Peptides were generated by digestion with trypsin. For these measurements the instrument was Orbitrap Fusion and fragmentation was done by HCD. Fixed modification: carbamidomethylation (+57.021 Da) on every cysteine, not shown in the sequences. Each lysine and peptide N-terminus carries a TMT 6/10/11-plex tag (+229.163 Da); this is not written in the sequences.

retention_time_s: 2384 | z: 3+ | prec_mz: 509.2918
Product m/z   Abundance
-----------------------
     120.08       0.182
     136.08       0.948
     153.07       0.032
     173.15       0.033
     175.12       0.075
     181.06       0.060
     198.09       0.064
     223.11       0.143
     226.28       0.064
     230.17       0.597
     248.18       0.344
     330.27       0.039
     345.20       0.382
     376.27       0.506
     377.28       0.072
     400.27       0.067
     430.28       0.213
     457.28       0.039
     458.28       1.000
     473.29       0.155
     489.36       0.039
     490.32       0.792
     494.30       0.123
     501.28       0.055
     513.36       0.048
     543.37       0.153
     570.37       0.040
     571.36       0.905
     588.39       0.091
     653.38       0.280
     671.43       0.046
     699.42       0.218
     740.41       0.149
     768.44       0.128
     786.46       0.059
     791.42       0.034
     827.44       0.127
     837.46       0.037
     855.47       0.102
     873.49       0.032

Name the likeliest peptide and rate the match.
DLLQSSYNK - very strong, 99%

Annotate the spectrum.
136.08  imm. Y
230.17  whole tag
345.20  b1
376.27  y1
430.28  a2
458.28  b2
473.29  y2-NH3
490.32  y2
543.37  a3
571.36  b3
653.38  y3
671.43  a4
699.42  b4
740.41  y4
768.44  b5-H2O
786.46  b5
827.44  y5
855.47  b6-H2O
873.49  b6

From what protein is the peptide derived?
Small ribosomal subunit protein mS29 (DAP3, P51398), residues 167 to 175.

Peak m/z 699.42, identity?
m/z 699.42 is identified as b4, representing the first 4 residues (DLLQ), charge 1+.

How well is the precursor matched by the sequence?
Referenced to the computed m/z of 509.2924, the error is -1.2 ppm.

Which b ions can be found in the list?
b1, b2, b3, b4, b5 and b6.